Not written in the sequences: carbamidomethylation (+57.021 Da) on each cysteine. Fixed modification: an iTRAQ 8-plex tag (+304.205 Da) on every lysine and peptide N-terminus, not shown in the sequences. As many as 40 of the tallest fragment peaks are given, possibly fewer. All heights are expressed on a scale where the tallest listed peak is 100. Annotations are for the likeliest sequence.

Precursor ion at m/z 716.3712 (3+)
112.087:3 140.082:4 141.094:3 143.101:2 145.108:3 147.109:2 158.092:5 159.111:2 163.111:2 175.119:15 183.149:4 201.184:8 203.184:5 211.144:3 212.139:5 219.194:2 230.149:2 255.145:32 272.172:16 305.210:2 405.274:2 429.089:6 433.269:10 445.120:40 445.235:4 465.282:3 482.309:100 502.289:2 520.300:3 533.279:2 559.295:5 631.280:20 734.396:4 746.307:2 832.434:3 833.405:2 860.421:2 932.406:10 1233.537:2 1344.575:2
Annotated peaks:
mz,ion
482.309,y4
255.145,y2-NH3
272.172,y2
175.119,y1
433.269,b1
158.092,y1-NH3
183.149,int PL-CO
734.396,b4
211.144,int PL
520.300,b2
112.087,Imm-R-NH3
465.282,y4-NH3
502.289,b2-H2O
833.405,b14++
405.274,a1
305.210,tag ion
Candidate: QSVDSVDSGRGTGDPLPR
Confidence in the match: 0.90
Formula: C81[13C]7H147N28[15N]O33 | Theoretical neutral mass: 2146.0921 Da | Precursor mass error: -0.2 ppm | Intensity explained: 60% | Bond coverage: 6 of 17 | Protein: Elongin-A (Eloa, Q63187) | Residues: 339-356 | Neutral mass: 2146.092 Da

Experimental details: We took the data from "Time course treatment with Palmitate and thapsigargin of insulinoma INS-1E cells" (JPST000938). The biological material was derived from Rattus rattus. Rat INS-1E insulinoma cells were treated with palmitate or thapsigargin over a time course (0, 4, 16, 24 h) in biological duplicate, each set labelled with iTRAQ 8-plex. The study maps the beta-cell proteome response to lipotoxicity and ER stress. Conditions of this sample: material: INS-1E insulinoma cells; strain: INS-1E. Peptides were produced with trypsin as the protease. Tandem mass spectra were obtained on LTQ Orbitrap Velos by means of HCD fragmentation.